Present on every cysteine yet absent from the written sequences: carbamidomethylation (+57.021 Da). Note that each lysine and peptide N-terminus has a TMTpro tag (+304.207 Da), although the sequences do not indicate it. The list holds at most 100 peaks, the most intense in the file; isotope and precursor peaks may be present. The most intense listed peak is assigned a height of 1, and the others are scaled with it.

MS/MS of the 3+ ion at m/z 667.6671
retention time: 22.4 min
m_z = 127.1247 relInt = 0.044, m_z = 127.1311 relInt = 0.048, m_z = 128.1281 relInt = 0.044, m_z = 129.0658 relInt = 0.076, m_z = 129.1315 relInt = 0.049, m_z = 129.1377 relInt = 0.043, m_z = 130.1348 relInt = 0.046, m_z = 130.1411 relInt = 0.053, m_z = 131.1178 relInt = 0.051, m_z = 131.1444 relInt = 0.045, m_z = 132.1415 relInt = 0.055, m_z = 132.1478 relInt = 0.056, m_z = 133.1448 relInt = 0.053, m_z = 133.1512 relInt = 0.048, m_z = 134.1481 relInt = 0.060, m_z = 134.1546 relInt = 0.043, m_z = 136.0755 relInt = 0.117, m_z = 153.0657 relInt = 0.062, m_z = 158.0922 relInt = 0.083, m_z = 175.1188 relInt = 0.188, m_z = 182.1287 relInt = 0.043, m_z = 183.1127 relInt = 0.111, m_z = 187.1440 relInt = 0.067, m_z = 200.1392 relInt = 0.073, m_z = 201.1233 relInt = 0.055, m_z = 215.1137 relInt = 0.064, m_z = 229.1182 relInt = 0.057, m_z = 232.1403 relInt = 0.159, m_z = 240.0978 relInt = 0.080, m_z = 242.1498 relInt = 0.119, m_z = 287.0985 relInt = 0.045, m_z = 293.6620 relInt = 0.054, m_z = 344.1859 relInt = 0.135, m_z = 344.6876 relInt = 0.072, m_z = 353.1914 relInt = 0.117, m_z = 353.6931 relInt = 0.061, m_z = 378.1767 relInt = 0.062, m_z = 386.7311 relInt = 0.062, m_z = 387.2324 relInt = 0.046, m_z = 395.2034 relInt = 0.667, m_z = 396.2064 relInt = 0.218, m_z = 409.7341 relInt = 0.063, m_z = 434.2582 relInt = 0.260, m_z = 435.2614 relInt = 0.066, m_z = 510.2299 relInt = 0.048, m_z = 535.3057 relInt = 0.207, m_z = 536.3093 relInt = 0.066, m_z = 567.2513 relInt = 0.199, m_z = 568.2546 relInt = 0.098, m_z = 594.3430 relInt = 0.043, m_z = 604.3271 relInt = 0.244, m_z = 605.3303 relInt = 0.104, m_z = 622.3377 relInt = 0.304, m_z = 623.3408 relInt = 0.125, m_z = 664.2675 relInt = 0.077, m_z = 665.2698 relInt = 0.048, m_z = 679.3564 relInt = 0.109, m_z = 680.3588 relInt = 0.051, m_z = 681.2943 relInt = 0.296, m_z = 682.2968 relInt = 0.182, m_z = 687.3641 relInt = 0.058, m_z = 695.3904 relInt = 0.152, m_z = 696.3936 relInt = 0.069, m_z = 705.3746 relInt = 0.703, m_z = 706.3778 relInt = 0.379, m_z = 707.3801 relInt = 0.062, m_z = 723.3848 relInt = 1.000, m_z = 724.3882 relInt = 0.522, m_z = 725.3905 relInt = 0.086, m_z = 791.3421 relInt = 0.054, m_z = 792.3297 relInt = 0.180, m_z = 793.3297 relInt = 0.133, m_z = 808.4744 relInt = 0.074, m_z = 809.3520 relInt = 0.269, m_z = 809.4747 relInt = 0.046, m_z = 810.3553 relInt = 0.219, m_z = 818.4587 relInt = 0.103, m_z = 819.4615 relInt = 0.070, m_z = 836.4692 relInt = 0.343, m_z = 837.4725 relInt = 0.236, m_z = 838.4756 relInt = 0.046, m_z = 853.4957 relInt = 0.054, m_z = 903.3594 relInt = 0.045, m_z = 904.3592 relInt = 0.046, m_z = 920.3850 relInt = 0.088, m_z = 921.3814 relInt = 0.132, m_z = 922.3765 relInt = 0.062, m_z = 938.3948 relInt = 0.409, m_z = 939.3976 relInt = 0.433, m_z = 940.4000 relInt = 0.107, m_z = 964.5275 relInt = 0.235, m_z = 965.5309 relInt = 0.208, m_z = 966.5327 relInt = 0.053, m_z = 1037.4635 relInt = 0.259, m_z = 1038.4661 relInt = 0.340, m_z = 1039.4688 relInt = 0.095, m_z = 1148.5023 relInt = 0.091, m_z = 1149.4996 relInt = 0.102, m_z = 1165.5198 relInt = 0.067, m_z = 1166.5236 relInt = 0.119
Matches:
#1 ETSTLQVEQNGDYGR | 0.99
Modifications: only the fixed ones
Calculated mass: 1999.9772 Da
Backbone bonds with an ion: 14 of 14
Protein match: La-related protein 4 (LARP4, Q71RC2)
Organism: Homo sapiens
Residues whose order the peaks leave open: none
Explained peaks: 127.1247: tag reporter | 127.1311: tag reporter | 128.1281: tag reporter | 129.1315: tag reporter | 129.1377: tag reporter | 130.1348: tag reporter | 130.1411: tag reporter | 131.1444: tag reporter | 132.1415: tag reporter | 132.1478: tag reporter | 133.1448: tag reporter | 133.1512: tag reporter | 134.1481: tag reporter | 134.1546: tag reporter | 136.0755: imm. Y | 158.0922: y1-NH3 | 175.1188: y1 | 201.1233: VE-CO internal | 215.1137: y2-NH3 | 229.1182: VE internal | 232.1403: y2 | 242.1498: LQ internal | 287.0985: NGD internal | 378.1767: y3-NH3 | 395.2034: y3 | 396.2064: y3 iso1 | 434.2582: b1 | 435.2614: b1 iso1 | 510.2299: y4 | 535.3057: b2 | 536.3093: b2 iso1 | 567.2513: y5 | 568.2546: y5 iso1 | 594.3430: a3 | 604.3271: b3-H2O | 605.3303: b3-H2O iso1 | 622.3377: b3 | 623.3408: b3 iso1 | 664.2675: y6-NH3 | 665.2698: y6-NH3 iso1 | 681.2943: y6 | 682.2968: y6 iso1 | 695.3904: a4 | 696.3936: a4 iso1 | 705.3746: b4-H2O | 706.3778: b4-H2O iso1 | 707.3801: b4-H2O iso2 | 723.3848: b4 | 724.3882: b4 iso1 | 725.3905: b4 iso2 | 791.3421: y7-H2O | 792.3297: y7-NH3 | 793.3297: y7-NH3 iso1 | 808.4744: a5 | 809.3520: y7 | 809.4747: a5 iso1 | 810.3553: y7 iso1 | 818.4587: b5-H2O | 819.4615: b5-H2O iso1 | 836.4692: b5 | 837.4725: b5 iso1 | 838.4756: b5 iso2 | 920.3850: y8-H2O | 938.3948: y8 | 939.3976: y8 iso1 | 940.4000: y8 iso2 | 964.5275: b6 | 965.5309: b6 iso1 | 966.5327: b6 iso2 | 1037.4635: y9 | 1148.5023: y10-NH3 | 1149.4996: y10-NH3 iso1 | 1165.5198: y10

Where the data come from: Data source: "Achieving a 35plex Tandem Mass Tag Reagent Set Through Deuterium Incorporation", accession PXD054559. The sample under study is from Homo sapiens. The sample: material: cells. enzyme=trypsin. Fragmentation used: HCD.